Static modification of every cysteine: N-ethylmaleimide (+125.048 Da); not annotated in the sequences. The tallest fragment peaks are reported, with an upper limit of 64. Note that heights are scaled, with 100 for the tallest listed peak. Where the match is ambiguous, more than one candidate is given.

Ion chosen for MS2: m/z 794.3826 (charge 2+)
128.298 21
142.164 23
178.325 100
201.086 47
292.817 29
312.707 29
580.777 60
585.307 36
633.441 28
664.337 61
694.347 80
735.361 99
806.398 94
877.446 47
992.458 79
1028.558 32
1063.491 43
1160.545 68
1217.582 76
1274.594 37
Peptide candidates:
1) AELGGPADAAAGSSSAAGK (firm, 99%)
Calculated mass: 1586.7536 Da
Matched intensity: 73%
Backbone bonds with an ion: 10 of 18
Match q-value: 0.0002
Species: Rhodotorula toruloides
Ion assignments:
128.298 21 unknown
142.164 23 unknown
178.325 100 unknown
201.086 47 b2
292.817 29 unknown
312.707 29 unknown
580.777 60 y14++
585.307 36 unknown
633.441 28 unknown
664.337 61 y8
694.347 80 y17++
735.361 99 y9
806.398 94 y10
877.446 47 y11
992.458 79 y12
1028.558 32 unknown
1063.491 43 y13
1160.545 68 y14
1217.582 76 y15
1274.594 37 y16

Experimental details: The study's record names Yarrowia lipolytica and Rhodotorula toruloides. Recorded for this sample: strain: IFO0880; material: cells; method: label-free data-dependent acquisition, Orbitrap Fusion Lumos. Enzymatic digestion was performed using trypsin. The fragmentation method was HCD.